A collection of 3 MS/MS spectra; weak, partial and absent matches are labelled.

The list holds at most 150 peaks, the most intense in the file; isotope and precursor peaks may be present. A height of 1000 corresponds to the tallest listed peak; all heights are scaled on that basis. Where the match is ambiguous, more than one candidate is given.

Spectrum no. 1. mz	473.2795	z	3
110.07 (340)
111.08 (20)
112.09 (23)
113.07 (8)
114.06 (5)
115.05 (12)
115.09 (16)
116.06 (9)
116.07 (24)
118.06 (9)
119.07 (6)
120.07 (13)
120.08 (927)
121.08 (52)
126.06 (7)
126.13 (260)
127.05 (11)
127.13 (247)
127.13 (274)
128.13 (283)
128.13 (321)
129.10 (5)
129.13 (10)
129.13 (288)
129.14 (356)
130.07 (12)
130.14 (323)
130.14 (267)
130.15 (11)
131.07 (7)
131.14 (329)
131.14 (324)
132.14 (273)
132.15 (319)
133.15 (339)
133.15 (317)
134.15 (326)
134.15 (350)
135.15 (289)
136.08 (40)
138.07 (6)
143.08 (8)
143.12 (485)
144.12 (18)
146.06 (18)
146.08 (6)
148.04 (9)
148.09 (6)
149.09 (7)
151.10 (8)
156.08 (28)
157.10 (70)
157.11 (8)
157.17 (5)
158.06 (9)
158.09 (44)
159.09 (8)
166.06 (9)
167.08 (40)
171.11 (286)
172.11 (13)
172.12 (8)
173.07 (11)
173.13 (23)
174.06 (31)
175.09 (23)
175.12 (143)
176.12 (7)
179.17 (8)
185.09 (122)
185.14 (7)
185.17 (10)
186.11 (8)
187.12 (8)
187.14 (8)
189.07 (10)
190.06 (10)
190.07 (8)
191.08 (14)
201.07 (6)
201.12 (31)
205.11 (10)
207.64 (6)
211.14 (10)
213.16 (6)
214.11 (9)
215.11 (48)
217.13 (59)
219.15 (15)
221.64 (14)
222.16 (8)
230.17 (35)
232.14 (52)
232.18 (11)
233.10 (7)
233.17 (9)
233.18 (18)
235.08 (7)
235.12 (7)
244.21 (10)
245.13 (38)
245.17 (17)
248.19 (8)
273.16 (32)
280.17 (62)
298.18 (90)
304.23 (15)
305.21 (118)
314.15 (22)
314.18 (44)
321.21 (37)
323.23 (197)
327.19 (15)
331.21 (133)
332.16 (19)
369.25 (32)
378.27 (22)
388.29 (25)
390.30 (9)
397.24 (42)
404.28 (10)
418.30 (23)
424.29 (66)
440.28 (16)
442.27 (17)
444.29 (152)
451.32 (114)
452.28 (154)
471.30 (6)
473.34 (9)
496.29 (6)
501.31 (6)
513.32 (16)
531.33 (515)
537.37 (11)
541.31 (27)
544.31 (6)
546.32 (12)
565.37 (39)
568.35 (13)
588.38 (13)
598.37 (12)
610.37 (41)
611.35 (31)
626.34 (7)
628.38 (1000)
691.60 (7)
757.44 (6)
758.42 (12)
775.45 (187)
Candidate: no confident match

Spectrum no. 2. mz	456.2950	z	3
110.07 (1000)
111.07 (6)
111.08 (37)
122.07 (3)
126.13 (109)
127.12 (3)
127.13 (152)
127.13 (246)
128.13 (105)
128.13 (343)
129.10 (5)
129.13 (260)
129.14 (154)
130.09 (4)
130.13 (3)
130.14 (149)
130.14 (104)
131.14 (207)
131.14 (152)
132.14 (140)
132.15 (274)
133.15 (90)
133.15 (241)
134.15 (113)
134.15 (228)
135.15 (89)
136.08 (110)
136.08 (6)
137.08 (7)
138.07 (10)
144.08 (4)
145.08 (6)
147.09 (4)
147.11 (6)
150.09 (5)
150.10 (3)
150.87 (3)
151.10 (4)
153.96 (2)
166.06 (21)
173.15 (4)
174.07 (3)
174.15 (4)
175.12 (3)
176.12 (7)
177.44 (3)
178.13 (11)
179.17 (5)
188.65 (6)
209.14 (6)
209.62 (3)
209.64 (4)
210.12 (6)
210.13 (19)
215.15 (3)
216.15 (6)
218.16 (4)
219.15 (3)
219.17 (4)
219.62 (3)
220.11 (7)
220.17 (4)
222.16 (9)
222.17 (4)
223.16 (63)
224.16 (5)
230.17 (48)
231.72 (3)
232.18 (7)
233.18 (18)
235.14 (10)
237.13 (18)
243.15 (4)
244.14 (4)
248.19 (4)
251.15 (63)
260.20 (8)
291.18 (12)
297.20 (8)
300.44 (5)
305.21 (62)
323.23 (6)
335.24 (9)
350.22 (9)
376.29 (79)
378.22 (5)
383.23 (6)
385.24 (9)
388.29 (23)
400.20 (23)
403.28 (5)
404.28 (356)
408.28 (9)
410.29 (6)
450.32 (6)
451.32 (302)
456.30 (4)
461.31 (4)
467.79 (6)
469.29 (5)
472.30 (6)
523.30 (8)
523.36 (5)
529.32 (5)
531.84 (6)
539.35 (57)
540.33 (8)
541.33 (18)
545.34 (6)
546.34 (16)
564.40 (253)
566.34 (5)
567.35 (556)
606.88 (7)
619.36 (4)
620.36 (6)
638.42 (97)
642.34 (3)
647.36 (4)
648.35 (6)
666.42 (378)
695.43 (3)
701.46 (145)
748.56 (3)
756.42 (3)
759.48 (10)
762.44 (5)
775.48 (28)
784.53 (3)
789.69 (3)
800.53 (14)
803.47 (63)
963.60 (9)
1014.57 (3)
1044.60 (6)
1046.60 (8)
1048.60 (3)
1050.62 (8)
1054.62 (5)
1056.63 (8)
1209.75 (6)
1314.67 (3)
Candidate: unassigned

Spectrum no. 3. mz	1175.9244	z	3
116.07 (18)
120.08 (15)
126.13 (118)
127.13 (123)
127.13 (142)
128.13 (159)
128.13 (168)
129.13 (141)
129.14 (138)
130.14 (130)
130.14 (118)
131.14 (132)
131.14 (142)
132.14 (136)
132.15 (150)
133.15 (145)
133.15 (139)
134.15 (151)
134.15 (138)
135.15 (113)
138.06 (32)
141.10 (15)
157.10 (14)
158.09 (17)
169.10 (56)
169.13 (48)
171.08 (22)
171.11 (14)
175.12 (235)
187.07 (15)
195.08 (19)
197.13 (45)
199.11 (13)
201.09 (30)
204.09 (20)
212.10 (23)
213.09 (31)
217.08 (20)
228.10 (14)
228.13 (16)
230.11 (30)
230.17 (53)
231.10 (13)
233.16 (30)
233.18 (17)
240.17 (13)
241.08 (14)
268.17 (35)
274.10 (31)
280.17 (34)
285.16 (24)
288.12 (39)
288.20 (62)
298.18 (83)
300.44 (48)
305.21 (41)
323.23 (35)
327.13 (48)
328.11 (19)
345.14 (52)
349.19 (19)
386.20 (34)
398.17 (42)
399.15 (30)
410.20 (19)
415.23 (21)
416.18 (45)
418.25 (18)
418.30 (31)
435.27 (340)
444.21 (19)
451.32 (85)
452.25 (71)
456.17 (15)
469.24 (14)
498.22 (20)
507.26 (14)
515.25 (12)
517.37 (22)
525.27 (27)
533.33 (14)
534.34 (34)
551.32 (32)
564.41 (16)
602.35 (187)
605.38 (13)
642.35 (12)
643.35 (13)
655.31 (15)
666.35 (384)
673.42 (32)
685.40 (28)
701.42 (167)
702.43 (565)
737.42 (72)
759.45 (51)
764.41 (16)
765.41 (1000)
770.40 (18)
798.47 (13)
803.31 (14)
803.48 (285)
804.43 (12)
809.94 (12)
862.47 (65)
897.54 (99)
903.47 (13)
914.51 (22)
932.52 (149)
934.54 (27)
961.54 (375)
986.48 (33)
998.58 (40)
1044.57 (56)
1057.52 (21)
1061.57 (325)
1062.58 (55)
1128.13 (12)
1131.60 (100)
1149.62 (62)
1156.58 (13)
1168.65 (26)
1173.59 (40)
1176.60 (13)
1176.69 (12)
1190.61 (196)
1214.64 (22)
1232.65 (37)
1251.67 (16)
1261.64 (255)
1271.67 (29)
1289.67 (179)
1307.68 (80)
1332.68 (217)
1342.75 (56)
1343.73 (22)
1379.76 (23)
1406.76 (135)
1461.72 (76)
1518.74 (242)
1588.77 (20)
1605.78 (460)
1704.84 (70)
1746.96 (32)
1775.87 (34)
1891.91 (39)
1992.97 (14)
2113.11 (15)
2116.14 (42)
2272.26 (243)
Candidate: (+304.21)-M(+15.99)VDVPVTSTGVQTDAVSGEAAEEETPAVFIR (very high)
Organism: Homo sapiens; Order not fixed by the main ion series: T7-S8, T9-G10, Q12-D14
Peak annotations:
m/z 120.08: Imm-F
m/z 126.13: reporter ion
m/z 127.13: reporter ion
m/z 127.13: reporter ion
m/z 128.13: reporter ion
m/z 128.13: reporter ion
m/z 129.13: reporter ion
m/z 129.14: reporter ion
m/z 130.14: reporter ion
m/z 130.14: reporter ion
m/z 131.14: reporter ion
m/z 131.14: reporter ion
m/z 132.14: reporter ion
m/z 132.15: reporter ion
m/z 133.15: reporter ion
m/z 133.15: reporter ion
m/z 134.15: reporter ion
m/z 134.15: reporter ion
m/z 135.15: reporter ion
m/z 141.10: int PA-CO
m/z 157.10: int GV
m/z 158.09: y1-NH3
m/z 169.10: int PA
m/z 169.13: int VP-CO
m/z 171.11: int AV
m/z 175.12: y1
m/z 187.07: int DA
m/z 197.13: int VP
m/z 199.11: int TP
m/z 201.09: int EA
m/z 212.10: int QT-H2O
m/z 213.09: int ET-H2O
m/z 217.08: int TD
m/z 228.13: int VQ
m/z 230.11: int QT
m/z 231.10: int ET
m/z 268.17: int PAV
m/z 274.10: int SGE
m/z 280.17: int PVT-H2O
m/z 285.16: int GVQ
m/z 288.12: int TDA
m/z 288.20: y2
m/z 298.18: int PVT
m/z 305.21: cleaved tag
m/z 327.13: int QTD-H2O
m/z 345.14: int QTD
m/z 386.20: int TGVQ
m/z 415.23: int PAVF
m/z 416.18: int QTDA
m/z 418.25: y3-NH3
m/z 435.27: y3
m/z 444.21: int VQTD
m/z 452.25: b1
m/z 534.34: y4
m/z 551.32: b2
m/z 602.35: b3-CH4SO
m/z 605.38: y5
m/z 666.35: b3
m/z 685.40: y6-NH3
m/z 701.42: b4-CH4SO
m/z 702.43: y6
m/z 737.42: a4
m/z 765.41: b4
m/z 798.47: b5-CH4SO
m/z 803.48: y7
m/z 862.47: b5
m/z 897.54: b6-CH4SO
m/z 914.51: y8-H2O
m/z 932.52: y8
m/z 961.54: b6
m/z 998.58: b7-CH4SO
m/z 1044.57: b7-H2O
m/z 1061.57: y9
m/z 1131.60: b8-H2O
m/z 1149.62: b8
m/z 1190.61: y10
m/z 1232.65: b9-H2O
m/z 1261.64: y11
m/z 1289.67: b10-H2O
m/z 1307.68: b10
m/z 1332.68: y12
m/z 1342.75: b11-CH4SO
m/z 1406.76: b11
m/z 1461.72: y13
m/z 1518.74: y14
m/z 1605.78: y15
m/z 1704.84: y16
m/z 1775.87: y17

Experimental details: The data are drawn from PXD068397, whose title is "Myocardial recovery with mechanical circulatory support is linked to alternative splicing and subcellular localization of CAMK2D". Organism(s): Homo sapiens. The study seeks molecular signatures of myocardial recovery (reverse remodeling) after left ventricular assist device support in heart failure. Paired pre- and post-LVAD myocardial samples from responders and non-responders, plus non-failing control hearts, were profiled by RNA-seq and TMT proteomics and phosphoproteomics, with follow-up in rodent cardiomyocytes and engineered heart tissues. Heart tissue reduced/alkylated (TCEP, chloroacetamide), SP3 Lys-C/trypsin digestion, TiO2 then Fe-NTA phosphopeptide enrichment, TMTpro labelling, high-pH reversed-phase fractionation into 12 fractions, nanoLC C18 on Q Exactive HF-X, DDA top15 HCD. The protease used was trypsin. MS/MS acquired on Q Exactive HF-X. Fragment m/z values are singly charged equivalents where a charge could be assigned, and as recorded otherwise.